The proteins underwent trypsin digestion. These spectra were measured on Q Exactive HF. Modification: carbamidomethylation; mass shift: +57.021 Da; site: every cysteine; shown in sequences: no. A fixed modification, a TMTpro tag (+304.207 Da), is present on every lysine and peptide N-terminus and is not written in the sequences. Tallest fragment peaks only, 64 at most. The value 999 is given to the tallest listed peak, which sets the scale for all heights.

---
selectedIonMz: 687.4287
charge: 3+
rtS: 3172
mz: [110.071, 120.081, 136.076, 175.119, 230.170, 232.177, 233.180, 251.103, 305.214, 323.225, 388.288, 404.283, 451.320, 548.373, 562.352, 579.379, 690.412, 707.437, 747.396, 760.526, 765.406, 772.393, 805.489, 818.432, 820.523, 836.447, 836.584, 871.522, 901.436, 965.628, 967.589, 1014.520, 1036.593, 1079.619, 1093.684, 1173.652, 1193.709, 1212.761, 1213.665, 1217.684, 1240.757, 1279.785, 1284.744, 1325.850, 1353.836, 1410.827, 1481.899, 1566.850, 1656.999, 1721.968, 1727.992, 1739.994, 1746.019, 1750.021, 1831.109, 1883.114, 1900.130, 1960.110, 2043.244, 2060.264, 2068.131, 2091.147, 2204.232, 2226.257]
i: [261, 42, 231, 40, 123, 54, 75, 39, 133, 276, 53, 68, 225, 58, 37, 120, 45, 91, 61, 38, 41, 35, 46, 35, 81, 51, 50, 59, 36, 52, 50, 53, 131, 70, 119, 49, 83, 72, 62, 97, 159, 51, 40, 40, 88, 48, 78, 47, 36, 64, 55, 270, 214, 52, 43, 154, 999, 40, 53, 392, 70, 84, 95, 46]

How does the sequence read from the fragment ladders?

Precursor at m/z 687.4287 and 3+, hence neutral mass 2059.264 Da.

y ions in order from the C-terminus, measured from water plus a proton (19.018):
y1 451.320: +432.302 = K(+304.21)
y2 579.379: +128.059 = Q
y3 707.437: +128.058 = Q
y4 820.523: +113.086 = L/I
y5 967.589: +147.066 = F
y? 1656.999: +689.410 = a gap, left open
Beyond the last y ion, up to the whole peptide (MH+): 403.27 = V with the terminal +304.21

b series (read from the N-terminus; start 1.007, a proton):
b1 404.283: +403.276 = V with the terminal +304.21
b2 836.584: +432.301 = K(+304.21)
b3 965.628: +129.044 = E
b4 1093.684: +128.056 = Q
b5 1240.757: +147.073 = F
b6 1353.836: +113.079 = L/I
b7 1481.899: +128.063 = Q
From the final b ion to the full peptide (MH+, water subtracted): 560.36 = possibly K(+304.21) + Q

Peptide matched to the spectrum: VKEQFLQQK, computed mass 2059.261 Da. The masses do not tell L from I, so that choice is not read from the ladders.

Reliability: 99%
Matched peaks: immonium F (120.081), cleaved tag (305.214), b1 (404.283), y1 (451.320), y2-NH3 (562.352), y2 (579.379), y3-NH3 (690.412), y3 (707.437), b8(2+) (805.489), y4 (820.523), b2 (836.584), b3 (965.628), y5 (967.589), b4 (1093.684), a5 (1212.761), b5 (1240.757), a6 (1325.850), b6 (1353.836), b7 (1481.899), y8 (1656.999), precursor (2060.264)